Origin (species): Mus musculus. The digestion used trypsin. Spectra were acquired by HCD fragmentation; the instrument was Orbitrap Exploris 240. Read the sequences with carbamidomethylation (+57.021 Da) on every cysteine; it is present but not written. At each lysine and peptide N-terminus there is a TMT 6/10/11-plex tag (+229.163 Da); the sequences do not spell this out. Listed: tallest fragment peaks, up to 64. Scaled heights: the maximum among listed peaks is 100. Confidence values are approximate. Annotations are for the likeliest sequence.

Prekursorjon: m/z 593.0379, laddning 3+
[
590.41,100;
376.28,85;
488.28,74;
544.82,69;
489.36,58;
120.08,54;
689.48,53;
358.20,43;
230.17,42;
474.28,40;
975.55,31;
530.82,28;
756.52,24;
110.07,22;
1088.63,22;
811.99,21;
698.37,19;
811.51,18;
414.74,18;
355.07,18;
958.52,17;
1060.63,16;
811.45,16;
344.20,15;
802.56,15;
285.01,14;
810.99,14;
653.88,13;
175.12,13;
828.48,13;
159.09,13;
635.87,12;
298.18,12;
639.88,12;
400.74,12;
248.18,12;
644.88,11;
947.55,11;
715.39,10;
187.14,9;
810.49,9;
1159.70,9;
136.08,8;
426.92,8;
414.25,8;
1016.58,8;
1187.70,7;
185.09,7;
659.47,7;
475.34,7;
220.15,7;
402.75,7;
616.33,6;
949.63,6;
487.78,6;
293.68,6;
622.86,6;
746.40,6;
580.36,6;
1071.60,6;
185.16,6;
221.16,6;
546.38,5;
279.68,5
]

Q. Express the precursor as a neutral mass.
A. It is 1776.092 Da, since (m/z − 1.00728) × 3 gives that value.

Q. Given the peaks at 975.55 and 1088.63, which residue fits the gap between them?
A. The gap amounts to 113.08; the matching residue is leucine or isoleucine (L/I) at residue mass 113.08.

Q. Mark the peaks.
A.
| m/z | ion |
|---|---|
| 376.28 | y1 +K |
| 489.36 | y2 +L |
| 590.41 | y3 +T |
| 689.48 | y4 +V |
| 802.56 | y5 +L |
| 949.63 | y6 +F |
| 293.68 | b3^2+ +ARE |
| 715.39 | b4 +E |
| 358.20 | b4^2+ |
| 828.48 | b5 +I |
| 414.74 | b5^2+ |
| 975.55 | b6 +F |
| 488.28 | b6^2+ |
| 1088.63 | b7 +L |
| 544.82 | b7^2+ |
| 1187.70 | b8 +V |
| 644.88 | b9^2+ +T |
| 220.15 | b2-18^2+ |
| 698.37 | b4-17 |
| 811.45 | b5-17 |
| 958.52 | b6-17 |
| 1071.60 | b7-17 |
| 635.87 | b9-18^2+ |
| 947.55 | a6 |
| 1060.63 | a7 |
| 1159.70 | a8 |
| 120.08 | immonium F |
| 230.17 | whole tag |

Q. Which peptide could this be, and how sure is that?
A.
1) AREEIFLVTLK - secure

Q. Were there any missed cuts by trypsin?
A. 1, C-terminal to R2.

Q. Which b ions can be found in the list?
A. b3, b4, b5, b6, b7, b8 and b9.

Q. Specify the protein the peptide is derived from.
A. Zinc-alpha-2-glycoprotein (Azgp1, Q64726), residues 87 to 97.